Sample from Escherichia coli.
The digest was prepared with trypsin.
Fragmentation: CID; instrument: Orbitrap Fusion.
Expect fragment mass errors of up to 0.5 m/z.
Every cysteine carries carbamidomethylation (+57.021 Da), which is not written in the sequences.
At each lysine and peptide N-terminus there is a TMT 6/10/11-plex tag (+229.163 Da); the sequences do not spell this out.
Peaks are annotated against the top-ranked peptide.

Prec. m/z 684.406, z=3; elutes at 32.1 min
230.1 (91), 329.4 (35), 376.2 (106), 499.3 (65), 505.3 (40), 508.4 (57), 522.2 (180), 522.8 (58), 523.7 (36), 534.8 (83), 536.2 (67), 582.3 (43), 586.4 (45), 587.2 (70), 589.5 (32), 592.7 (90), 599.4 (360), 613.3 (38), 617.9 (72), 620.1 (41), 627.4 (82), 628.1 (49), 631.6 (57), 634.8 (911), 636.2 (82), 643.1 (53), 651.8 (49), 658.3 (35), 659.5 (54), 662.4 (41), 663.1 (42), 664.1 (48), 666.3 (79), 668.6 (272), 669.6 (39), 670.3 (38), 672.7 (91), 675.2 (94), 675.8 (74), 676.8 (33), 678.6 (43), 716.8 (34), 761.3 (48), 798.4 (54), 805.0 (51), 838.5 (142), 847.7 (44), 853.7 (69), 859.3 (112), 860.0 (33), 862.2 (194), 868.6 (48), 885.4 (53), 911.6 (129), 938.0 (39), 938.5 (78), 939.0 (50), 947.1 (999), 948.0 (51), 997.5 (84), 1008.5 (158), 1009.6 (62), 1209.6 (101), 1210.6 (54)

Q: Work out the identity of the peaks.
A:
376.2	y1+
522.2	b6++
536.2	y2+
587.2	b4+
627.4	b8++
666.3	y3-NH3+
798.4	y4+
805.0	y10++
838.5	b11++
862.2	y11++
911.6	y5+
1008.5	y6+
1009.6	y6+ 13C

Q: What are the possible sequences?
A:
1. VNSGVKPLDFCK, probability 0.99

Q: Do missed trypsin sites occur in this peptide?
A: No site was missed.

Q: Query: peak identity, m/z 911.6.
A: The peak at m/z 911.6 is y5+: the last 5 residues (LDFCK), charge 1+.

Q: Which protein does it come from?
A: 1-deoxy-D-xylulose 5-phosphate reductoisomerase (dxr, Q8X8Y1), residues 290 to 301.